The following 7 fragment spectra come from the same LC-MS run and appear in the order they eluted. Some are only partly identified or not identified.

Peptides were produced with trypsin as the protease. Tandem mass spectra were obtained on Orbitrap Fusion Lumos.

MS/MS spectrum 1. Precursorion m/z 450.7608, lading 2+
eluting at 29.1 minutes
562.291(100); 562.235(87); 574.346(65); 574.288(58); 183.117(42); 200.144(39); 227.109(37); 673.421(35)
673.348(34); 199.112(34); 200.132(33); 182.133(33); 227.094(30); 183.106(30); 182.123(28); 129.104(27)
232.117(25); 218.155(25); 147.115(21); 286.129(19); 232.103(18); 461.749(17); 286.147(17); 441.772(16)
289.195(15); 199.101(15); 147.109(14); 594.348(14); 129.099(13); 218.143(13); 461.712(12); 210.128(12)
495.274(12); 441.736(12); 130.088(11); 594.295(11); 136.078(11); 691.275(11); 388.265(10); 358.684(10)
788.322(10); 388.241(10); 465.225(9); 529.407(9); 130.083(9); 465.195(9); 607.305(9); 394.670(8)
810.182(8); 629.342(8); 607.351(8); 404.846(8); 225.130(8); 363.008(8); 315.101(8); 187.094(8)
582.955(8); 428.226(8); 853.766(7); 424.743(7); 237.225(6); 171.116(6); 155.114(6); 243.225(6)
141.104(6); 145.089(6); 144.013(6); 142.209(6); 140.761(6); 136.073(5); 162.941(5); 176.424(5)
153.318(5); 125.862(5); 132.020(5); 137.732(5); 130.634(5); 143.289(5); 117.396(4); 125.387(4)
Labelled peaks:
m/z 147.115: y1 +K
m/z 218.155: y2 +A
m/z 289.195: y3 +A
m/z 388.265: y4 +V
m/z 129.104: y1-18
m/z 130.088: y1-17
m/z 210.128: b2-18
m/z 495.274: b5-18
m/z 594.348: b6-18
m/z 200.144: a2
m/z 441.772: p-18^2
First choice: QVVGEVAAK
Match confidence: 75%
Runners-up: AAIEQVAAK 10%
Another sequence also explains some of the peaks.

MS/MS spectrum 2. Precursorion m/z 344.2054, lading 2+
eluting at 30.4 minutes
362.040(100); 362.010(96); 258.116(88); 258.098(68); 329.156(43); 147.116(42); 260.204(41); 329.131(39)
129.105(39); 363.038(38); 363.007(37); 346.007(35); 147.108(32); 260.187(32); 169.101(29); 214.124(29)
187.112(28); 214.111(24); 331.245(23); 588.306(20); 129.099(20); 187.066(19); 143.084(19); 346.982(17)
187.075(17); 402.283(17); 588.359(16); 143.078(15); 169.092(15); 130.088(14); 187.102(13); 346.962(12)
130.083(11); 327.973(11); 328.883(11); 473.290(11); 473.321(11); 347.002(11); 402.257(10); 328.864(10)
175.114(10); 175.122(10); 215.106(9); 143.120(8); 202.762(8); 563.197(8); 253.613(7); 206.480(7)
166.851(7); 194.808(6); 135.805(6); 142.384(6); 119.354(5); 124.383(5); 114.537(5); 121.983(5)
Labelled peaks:
m/z 147.116: y1 +K
m/z 260.204: y2 +L
m/z 331.245: y3 +A
m/z 402.283: y4 +A
m/z 473.321: y5 +A
m/z 588.359: y6 +D
m/z 215.106: b2 +VD
m/z 129.105: y1-18
m/z 130.088: y1-17
m/z 187.112: a2
First choice: VDAAALK
Match confidence: 90%
Bond coverage: 6 of 6 | Residues the ladder does not order: none

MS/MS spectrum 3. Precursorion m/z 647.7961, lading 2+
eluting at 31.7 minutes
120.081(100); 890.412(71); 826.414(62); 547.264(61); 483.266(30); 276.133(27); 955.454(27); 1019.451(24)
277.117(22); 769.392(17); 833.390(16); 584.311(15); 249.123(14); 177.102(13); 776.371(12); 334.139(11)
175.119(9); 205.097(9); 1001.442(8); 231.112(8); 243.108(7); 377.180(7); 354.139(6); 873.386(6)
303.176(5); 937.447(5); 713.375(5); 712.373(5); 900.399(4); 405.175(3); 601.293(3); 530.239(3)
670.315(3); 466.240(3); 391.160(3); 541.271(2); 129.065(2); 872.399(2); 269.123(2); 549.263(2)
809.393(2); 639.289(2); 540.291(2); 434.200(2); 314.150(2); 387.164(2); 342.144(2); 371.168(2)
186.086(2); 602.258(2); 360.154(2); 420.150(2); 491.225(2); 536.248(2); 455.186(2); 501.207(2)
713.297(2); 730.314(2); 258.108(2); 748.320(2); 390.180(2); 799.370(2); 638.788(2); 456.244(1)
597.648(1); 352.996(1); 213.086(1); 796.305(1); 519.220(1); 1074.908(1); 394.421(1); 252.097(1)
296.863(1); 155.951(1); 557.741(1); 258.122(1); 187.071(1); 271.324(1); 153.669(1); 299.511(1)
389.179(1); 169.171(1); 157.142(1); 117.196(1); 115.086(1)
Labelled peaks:
m/z 175.119: y1 +R
m/z 303.176: y2 +Q
m/z 547.264: y4 +PM[Oxidation]
m/z 776.371: y6 +QT
m/z 833.390: y7 +G
m/z 890.412: y8 +G
m/z 1019.451: y9 +E
m/z 129.065: b2 +AG
m/z 276.133: b3 +F
m/z 405.175: b4 +E
m/z 519.220: b6 +GG
m/z 748.320: b8 +QT
m/z 483.266: y4-64
m/z 530.239: y4-17
m/z 584.311: y5-64
m/z 712.373: y6-64
m/z 769.392: y7-64
m/z 826.414: y8-64
m/z 872.399: y8-18
m/z 873.386: y8-17
m/z 955.454: y9-64
m/z 1001.442: y9-18
m/z 258.122: b3-18
m/z 387.164: b4-18
m/z 501.207: b6-18
m/z 730.314: b8-18
m/z 377.180: a4
m/z 491.225: a6
m/z 638.788: p-18^2
m/z 177.102: GF-28 internal
m/z 186.086: GQ internal
m/z 187.071: EG internal
m/z 205.097: GF internal
m/z 243.108: GGQ internal
m/z 249.123: FE-28 internal
m/z 277.117: FE internal
m/z 334.139: GFE internal
m/z 391.160: GFEG internal
m/z 120.081: Imm-F
m/z 639.289: p-18^2 iso1
First choice: AGFEGGQTPM[Oxidation]QR
Match confidence: 99%
Bond coverage: 8 of 11 | Residues the ladder does not order: A1-G2, Q7-T8, P9-M10

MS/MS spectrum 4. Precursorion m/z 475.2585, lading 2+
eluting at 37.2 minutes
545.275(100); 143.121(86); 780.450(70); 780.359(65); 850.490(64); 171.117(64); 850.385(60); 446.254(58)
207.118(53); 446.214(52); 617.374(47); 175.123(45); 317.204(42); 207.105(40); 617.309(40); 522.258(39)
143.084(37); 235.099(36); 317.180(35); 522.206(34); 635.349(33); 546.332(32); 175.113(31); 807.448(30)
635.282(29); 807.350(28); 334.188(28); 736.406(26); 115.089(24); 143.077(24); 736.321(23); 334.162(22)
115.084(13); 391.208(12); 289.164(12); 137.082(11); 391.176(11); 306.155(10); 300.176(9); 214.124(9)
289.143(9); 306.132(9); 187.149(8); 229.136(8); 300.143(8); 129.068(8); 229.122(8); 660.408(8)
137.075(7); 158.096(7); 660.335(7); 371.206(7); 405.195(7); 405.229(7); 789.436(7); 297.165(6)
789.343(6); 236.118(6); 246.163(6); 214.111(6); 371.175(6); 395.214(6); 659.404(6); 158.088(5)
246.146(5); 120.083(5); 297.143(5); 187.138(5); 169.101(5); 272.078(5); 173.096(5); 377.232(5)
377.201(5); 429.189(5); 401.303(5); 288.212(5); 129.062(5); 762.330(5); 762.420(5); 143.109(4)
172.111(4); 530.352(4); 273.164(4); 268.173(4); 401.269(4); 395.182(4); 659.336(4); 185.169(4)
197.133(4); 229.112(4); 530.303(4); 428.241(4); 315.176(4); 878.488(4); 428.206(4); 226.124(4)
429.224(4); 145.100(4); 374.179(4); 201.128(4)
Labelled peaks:
m/z 175.123: y1 +R
m/z 246.163: y2 +A
m/z 317.204: y3 +A
m/z 446.254: y4 +E
m/z 273.164: y5^2 +V
m/z 850.490: y8 +AYA
m/z 171.117: b2 +VA
m/z 334.188: b3 +Y
m/z 405.229: b4 +A
m/z 158.096: y1-17
m/z 229.136: y2-17
m/z 300.176: y3-17
m/z 428.241: y4-18
m/z 429.224: y4-17
m/z 762.420: y7-17
m/z 143.121: a2
m/z 377.232: a4
First choice: VAYAVEAAR
Match confidence: 99%
Bond coverage: 8 of 8 | Residues the ladder does not order: none

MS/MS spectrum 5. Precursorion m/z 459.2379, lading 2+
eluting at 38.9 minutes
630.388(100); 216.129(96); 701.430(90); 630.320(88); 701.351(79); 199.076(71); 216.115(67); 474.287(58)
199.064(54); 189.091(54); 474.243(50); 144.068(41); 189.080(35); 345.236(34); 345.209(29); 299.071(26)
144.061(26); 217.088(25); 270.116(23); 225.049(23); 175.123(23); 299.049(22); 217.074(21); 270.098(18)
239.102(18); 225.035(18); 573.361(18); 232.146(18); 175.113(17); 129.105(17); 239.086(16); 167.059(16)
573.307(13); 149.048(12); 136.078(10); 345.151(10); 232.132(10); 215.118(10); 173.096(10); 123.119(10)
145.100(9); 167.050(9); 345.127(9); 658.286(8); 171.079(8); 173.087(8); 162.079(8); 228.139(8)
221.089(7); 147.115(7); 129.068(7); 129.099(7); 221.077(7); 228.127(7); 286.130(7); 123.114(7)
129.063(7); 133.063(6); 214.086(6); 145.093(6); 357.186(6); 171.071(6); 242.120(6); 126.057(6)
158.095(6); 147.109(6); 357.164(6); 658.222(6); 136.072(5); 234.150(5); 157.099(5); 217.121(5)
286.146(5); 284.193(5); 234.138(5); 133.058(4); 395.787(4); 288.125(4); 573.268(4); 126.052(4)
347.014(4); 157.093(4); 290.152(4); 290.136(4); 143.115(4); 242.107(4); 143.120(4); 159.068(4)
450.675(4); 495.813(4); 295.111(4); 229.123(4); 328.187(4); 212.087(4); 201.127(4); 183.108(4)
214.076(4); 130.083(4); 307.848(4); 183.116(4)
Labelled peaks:
m/z 175.123: y1 +R
m/z 232.146: y2 +G
m/z 345.236: y3 +I
m/z 474.287: y4 +E
m/z 217.088: b2 +DT
m/z 288.125: b3 +A
m/z 345.151: b4 +G
m/z 573.268: b6 +VE
m/z 158.095: y1-17
m/z 215.118: y2-17
m/z 199.076: b2-18
m/z 270.116: b3-18
m/z 189.091: a2
First choice: DTAGVEIGR
Match confidence: 99%
Bond coverage: 7 of 8 | Residues the ladder does not order: D1-T2

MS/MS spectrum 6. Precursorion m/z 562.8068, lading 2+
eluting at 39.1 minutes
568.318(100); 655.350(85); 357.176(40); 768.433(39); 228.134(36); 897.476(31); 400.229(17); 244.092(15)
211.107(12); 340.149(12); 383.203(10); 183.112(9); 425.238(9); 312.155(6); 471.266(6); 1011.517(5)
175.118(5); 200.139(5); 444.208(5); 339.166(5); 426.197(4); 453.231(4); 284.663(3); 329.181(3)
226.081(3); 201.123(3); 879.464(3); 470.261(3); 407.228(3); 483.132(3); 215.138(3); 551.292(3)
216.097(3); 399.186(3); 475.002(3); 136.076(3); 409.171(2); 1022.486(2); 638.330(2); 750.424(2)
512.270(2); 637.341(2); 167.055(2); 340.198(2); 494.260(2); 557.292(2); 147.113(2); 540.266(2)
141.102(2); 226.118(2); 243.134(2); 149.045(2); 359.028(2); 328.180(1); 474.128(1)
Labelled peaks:
m/z 175.118: y1 +R
m/z 400.229: y4 +PGA
m/z 471.266: y5 +A
m/z 568.318: y6 +P
m/z 284.663: y6^2
m/z 655.350: y7 +S
m/z 328.180: y7^2
m/z 768.433: y8 +L
m/z 897.476: y9 +E
m/z 1011.517: y10 +N
m/z 228.134: b2 +LN
m/z 357.176: b3 +E
m/z 470.261: b4 +L
m/z 557.292: b5 +S
m/z 383.203: y4-17
m/z 551.292: y6-17
m/z 638.330: y7-17
m/z 750.424: y8-18
m/z 211.107: b2-17
m/z 339.166: b3-18
m/z 340.149: b3-17
m/z 453.231: b4-17
m/z 540.266: b5-17
m/z 200.139: a2
m/z 329.181: a3
m/z 183.112: LS-18 internal
m/z 201.123: LS internal
m/z 215.138: EL-28 internal
m/z 216.097: NE-28 internal
m/z 226.081: NE-18 internal
m/z 226.118: APG internal
m/z 243.134: EL internal
m/z 244.092: NE internal
m/z 444.208: NELS internal
First choice: LNELSPAPGAR
Match confidence: 99%
Bond coverage: 8 of 10 | Residues the ladder does not order: P8-A10

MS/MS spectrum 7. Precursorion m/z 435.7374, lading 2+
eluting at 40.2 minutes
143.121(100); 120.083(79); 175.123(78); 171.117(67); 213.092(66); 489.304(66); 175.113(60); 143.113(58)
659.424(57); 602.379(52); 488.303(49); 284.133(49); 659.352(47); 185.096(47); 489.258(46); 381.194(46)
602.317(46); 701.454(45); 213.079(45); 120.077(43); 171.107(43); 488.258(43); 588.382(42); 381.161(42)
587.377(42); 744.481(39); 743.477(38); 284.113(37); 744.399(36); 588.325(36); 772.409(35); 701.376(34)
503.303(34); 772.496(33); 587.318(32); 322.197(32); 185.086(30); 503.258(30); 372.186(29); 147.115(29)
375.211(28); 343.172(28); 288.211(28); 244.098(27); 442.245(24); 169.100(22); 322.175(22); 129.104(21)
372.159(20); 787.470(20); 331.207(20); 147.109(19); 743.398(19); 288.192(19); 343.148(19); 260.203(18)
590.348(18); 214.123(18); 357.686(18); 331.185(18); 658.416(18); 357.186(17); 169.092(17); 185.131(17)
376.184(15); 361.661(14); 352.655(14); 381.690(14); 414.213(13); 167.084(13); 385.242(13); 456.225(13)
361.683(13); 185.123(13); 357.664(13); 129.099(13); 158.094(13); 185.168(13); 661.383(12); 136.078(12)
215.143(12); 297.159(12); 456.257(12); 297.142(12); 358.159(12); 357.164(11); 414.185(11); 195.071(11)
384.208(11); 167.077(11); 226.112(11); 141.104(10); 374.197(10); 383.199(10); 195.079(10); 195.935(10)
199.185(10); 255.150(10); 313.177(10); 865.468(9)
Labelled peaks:
m/z 175.123: y1 +R
m/z 375.211: y3 +AE
m/z 488.303: y4 +L
m/z 587.377: y5 +V
m/z 658.416: y6 +A
m/z 213.092: b2 +DP
m/z 284.133: b3 +A
m/z 383.199: b4 +V
m/z 158.094: y1-17
m/z 357.186: y3-18
m/z 195.079: b2-18
m/z 185.096: a2
First choice: DPAVLAER
Match confidence: 90%
Bond coverage: 5 of 7 | Residues the ladder does not order: D1-P2, A6-E7